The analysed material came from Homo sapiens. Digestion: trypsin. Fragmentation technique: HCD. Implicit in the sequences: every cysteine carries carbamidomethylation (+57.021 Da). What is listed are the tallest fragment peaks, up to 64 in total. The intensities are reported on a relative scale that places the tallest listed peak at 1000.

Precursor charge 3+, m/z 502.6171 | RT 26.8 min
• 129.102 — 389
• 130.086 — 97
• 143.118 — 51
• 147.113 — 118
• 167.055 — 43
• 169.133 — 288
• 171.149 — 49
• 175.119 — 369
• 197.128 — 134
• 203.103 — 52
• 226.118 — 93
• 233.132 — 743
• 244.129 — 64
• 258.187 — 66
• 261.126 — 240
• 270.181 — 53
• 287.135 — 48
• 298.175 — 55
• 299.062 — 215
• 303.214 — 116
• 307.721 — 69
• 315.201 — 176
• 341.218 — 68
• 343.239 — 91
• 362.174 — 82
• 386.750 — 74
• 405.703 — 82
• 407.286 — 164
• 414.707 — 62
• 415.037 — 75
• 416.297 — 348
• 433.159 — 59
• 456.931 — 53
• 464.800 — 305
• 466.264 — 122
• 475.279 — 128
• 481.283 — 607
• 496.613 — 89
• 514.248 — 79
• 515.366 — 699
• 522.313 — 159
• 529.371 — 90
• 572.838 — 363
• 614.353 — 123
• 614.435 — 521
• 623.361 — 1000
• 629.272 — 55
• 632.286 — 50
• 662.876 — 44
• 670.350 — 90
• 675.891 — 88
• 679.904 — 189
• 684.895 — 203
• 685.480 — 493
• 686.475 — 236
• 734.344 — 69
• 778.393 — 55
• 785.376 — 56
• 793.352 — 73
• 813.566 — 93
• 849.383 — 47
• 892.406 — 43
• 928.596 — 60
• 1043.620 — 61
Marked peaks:
* 175.119 = y1+ +R
* 303.214 = y2+ +K
* 416.297 = y3+ +L
* 515.366 = y4+ +V
* 258.187 = y4++
* 614.435 = y5+ +V
* 307.721 = y5++
* 343.239 = y6++ +A
* 813.566 = y7+ +K
* 407.286 = y7++
* 928.596 = y8+ +D
* 464.800 = y8++
* 1043.620 = y9+ +D
* 522.313 = y9++
* 572.838 = y10++ +T
* 623.361 = y11++ +T
* 679.904 = y12++ +L
* 261.126 = b2+ +M(ox)L
* 362.174 = b3+ +T
* 892.406 = b8+
* 614.353 = y11-H2O++
* 197.128 = b2-CH4SO+
* 298.175 = b3-CH4SO+
* 514.248 = b5-CH4SO+
* 233.132 = a2+
* 481.283 = p-CH4SO+++
* 496.613 = p-H2O+++
* 203.103 = int. TT
* 244.129 = int. DK
* 270.181 = int. AVV
* 433.159 = int. TTDD
Candidate: M(ox)LTTDDKAVVLKR
Certainty: 0.99
Error: +0.8 ppm; Intensity explained: 65%; Backbone bonds with an ion: 12 of 12; Precursor neutral mass: 1504.829 Da; Residues whose order the peaks leave open: none